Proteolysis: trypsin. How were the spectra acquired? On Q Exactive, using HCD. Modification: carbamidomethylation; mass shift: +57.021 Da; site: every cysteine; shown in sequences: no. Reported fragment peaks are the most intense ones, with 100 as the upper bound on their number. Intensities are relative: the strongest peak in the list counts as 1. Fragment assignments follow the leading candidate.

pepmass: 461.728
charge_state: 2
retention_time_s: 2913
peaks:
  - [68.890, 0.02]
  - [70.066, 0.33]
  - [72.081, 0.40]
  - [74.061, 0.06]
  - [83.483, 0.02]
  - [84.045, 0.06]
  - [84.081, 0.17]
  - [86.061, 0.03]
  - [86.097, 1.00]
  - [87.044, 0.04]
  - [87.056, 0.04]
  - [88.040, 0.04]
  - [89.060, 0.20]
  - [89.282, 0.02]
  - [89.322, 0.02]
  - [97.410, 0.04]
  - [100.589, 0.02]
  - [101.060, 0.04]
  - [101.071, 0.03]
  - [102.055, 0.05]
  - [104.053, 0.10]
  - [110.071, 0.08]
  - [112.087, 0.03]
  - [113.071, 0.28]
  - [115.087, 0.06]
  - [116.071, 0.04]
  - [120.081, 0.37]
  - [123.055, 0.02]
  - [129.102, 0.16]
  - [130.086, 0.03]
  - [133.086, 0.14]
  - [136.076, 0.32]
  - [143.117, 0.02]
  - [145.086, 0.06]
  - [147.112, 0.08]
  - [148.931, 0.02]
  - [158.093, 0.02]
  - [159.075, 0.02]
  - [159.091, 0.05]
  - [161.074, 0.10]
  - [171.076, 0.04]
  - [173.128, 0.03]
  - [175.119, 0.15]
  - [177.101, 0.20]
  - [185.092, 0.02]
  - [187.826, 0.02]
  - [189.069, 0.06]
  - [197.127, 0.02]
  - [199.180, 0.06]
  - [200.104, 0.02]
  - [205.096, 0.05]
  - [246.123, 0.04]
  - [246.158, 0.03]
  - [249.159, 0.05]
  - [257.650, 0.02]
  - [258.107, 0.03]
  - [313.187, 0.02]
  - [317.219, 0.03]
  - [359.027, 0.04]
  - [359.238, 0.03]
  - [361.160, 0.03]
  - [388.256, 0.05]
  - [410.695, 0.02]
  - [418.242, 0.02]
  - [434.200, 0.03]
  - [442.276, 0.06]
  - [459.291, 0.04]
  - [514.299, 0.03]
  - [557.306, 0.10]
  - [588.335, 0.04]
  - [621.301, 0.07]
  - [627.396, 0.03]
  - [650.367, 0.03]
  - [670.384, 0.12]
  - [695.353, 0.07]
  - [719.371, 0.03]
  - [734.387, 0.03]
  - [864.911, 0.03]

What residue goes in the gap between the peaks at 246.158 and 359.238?
The step is 113.080; leucine or isoleucine (L/I) has residue mass 113.084 and matches it.

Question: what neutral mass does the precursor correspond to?
Mass (neutral) 921.441 Da, computed as (m/z − 1.00728) × 2.

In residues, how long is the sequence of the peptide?
Number of residues: 8.

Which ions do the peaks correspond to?
m/z 86.10: Imm-L/I
m/z 175.12: y1
m/z 670.38: y6-CH4SO
m/z 161.07: a2
m/z 557.31: y5-CH4SO
m/z 104.05: Imm-M
m/z 621.30: y5
m/z 442.28: y4-CH4SO
m/z 189.07: b2
m/z 88.04: Imm-D
m/z 734.39: y6
m/z 112.09: Imm-R-NH3
m/z 246.16: y2
m/z 359.24: y3
m/z 158.09: y1-NH3

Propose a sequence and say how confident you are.
GMLDM(ox)IAR [high]